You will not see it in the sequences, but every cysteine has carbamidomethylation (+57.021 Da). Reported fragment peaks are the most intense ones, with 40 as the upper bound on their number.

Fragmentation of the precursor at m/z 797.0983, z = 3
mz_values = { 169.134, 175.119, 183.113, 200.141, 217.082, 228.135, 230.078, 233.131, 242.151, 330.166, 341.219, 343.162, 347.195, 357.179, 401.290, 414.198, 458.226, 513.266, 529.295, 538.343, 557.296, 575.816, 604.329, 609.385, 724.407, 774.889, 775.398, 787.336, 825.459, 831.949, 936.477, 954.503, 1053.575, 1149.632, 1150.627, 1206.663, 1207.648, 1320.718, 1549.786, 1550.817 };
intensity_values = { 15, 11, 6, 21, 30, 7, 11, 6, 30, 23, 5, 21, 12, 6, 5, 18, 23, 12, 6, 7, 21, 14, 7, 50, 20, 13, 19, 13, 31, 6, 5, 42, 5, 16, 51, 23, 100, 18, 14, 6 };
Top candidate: TDIQVVAINDLGPVETN(deam)AHLLR, probability 99%
Modified residues: deamidation on N17
Elemental formula: C104H173N29O35
Intensity explained: 82%
Bond coverage: 17 of 21
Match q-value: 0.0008
Source protein: Glyceraldehyde-3-phosphate dehydrogenase (gap, Q57BF2)
Location: 27-48
Protein's organism: Brucella abortus
Order not shown by the fragments: T1-D2, V6-A7, N9-D10
Assignments: 1207.65 y11 | 1150.63 y10 | 609.39 y5 | 954.50 y8 | 825.46 y7 | 217.08 b2 | 242.15 IQ internal | 458.23 b4 | 330.17 b3 | 200.14 QV-CO internal | 343.16 IND internal | 557.30 b5 | 724.41 y6 | 775.40 y14++ | 1320.72 y12 | 414.20 AIND internal | 575.82 y10++ | 1549.79 y14 | 175.12 y1 | 230.08 ND internal | 538.34 y4 | 228.14 QV internal | 604.33 y11++ | 357.18 DIQ internal | 831.95 y15++ | 341.22 IQV internal | 1053.58 y9 | 401.29 y3

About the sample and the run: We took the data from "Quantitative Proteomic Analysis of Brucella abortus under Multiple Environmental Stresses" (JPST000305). Source species: Brucella abortus. Cells were washed, sonicated in lysis buffer, then proteins were reduced, alkylated and trypsin-digested in solution. Nano-LC C18, 195 min gradient, Q Exactive HF, data-dependent top-15 HCD, label-free quantification with Proteome Discoverer/SEQUEST. Cleavage enzyme: trypsin.